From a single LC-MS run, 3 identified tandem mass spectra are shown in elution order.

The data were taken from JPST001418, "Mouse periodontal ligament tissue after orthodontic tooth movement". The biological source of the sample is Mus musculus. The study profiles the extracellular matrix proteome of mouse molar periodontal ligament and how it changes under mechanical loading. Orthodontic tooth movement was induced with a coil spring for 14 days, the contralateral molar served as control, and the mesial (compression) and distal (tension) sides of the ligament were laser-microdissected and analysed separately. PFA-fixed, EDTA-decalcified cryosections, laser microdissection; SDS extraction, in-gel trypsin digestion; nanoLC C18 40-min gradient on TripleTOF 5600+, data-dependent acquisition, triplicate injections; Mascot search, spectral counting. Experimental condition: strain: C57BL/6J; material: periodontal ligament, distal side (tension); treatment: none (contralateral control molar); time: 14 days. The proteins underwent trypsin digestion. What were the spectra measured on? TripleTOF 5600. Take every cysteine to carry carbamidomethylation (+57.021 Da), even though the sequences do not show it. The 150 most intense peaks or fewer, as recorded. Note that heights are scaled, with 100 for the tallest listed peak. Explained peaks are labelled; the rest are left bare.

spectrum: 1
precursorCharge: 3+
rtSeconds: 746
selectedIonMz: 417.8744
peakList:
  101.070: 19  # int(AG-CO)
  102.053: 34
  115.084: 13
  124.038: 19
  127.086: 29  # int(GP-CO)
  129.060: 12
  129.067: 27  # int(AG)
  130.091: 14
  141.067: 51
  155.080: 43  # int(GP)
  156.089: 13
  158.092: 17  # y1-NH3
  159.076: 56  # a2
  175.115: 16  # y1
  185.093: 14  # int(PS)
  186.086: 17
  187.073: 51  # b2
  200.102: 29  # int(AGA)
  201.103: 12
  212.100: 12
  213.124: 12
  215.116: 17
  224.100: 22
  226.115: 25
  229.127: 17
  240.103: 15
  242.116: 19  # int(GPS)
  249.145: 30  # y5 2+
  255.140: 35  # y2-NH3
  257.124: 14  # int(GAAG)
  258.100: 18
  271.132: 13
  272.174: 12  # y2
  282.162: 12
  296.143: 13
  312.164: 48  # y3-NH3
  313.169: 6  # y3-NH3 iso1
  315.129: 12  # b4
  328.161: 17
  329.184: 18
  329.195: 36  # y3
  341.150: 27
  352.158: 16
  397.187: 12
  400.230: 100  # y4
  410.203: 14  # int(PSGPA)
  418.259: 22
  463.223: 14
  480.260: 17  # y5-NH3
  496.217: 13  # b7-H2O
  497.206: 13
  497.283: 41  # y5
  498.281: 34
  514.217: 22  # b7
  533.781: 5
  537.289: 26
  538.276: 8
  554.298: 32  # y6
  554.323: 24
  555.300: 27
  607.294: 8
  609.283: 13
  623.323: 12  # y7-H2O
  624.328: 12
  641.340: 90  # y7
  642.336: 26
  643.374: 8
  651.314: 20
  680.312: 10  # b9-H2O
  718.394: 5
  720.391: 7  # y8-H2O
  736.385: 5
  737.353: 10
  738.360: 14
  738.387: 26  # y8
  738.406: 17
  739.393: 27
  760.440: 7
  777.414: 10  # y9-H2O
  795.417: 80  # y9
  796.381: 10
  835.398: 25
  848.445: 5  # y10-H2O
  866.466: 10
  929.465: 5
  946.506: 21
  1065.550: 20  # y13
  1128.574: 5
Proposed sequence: GEAGAAGPSGPAGPR (prob. 0.99)
Elemental formula: C51H82N18O19
Intensity explained: 54%
Order not fixed by the main ion series: G1-E2, A3-G4

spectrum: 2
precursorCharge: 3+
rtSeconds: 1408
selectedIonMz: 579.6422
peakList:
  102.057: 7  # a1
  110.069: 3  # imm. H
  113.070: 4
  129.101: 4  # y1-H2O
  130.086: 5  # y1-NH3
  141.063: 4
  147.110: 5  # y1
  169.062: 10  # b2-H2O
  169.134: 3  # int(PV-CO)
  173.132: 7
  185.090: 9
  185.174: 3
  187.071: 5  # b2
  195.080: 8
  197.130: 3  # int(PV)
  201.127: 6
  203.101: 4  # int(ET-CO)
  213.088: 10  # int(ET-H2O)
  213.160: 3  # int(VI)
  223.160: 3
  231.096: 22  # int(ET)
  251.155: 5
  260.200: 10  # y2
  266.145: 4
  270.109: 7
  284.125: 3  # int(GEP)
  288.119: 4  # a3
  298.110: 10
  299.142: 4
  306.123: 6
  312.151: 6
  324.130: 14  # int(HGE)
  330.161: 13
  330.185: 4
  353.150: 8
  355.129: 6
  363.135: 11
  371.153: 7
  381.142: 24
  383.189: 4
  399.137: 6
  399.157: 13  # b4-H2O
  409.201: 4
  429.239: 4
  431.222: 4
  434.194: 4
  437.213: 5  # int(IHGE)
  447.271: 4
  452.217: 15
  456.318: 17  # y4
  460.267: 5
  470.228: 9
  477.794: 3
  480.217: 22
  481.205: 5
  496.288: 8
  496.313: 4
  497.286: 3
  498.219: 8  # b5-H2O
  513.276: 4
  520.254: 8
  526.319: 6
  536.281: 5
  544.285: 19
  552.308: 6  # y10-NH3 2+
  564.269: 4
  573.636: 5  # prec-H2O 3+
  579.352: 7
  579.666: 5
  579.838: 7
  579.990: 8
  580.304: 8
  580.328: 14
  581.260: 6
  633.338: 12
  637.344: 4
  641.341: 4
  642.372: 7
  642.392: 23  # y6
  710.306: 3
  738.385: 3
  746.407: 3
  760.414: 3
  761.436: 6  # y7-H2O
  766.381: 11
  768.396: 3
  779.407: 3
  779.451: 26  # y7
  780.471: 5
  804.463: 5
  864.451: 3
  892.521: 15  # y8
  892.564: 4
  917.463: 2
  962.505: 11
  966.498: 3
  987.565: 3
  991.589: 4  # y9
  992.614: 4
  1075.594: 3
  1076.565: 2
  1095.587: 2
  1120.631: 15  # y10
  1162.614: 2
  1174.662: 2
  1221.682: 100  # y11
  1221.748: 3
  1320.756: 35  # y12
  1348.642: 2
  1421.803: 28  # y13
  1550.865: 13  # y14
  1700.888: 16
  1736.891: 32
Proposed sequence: EGETVTEVIHGEPVIK (prob. 0.99)
Elemental formula: C76H125N19O27
Intensity explained: 45%
Order not fixed by the main ion series: E1-G2, G11-E12, P13-V14

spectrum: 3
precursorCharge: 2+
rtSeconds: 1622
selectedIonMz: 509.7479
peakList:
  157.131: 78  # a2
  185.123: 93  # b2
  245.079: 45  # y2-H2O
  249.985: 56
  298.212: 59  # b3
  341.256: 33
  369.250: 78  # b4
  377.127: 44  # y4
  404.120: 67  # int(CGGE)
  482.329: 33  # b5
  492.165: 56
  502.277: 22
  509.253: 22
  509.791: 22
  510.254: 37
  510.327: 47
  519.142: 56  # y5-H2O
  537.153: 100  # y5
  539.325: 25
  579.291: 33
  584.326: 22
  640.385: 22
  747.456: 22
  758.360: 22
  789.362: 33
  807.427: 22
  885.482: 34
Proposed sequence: ALLALCGGED (prob. 0.90)
Elemental formula: C42H71N11O16S
Intensity explained: 55%
Order not fixed by the main ion series: A1-L2, G7-D10